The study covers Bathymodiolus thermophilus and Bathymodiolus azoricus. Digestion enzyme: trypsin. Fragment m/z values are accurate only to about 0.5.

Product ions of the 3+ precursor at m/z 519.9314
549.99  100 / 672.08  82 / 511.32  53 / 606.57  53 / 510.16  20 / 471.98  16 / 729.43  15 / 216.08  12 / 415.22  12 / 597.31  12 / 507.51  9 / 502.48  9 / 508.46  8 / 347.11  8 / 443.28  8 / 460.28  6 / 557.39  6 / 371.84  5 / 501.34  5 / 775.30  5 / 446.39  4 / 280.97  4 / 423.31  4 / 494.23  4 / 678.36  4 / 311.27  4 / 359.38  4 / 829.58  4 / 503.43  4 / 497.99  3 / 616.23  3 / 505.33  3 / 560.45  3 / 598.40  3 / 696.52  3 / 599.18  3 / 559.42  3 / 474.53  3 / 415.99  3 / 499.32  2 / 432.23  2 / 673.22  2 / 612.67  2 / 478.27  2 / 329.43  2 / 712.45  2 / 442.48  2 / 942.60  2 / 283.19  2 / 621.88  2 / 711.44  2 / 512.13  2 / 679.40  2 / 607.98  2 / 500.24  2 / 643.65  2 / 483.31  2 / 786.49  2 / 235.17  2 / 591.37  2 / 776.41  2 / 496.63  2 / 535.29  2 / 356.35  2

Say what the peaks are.
m/z 371.84: y7 2+
m/z 415.22: y8 2+ +S
m/z 549.99: y11 2+ +GVI
m/z 606.57: y12 2+ +I
m/z 672.08: y13 2+ +M
m/z 216.08: b2 +TN
m/z 347.11: b3 +M
m/z 460.28: b4 +I
m/z 616.23: b6 +GV
m/z 729.43: b7 +I
m/z 597.31: y12-H2O 2+
m/z 499.32: b5-H2O
m/z 471.98: y9 2+ or b10-H2O 2+

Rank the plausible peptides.
TNMIGVISGSQSHAR
Certainty: 99%
Other possibilities: none

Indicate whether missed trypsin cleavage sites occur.
No missed sites.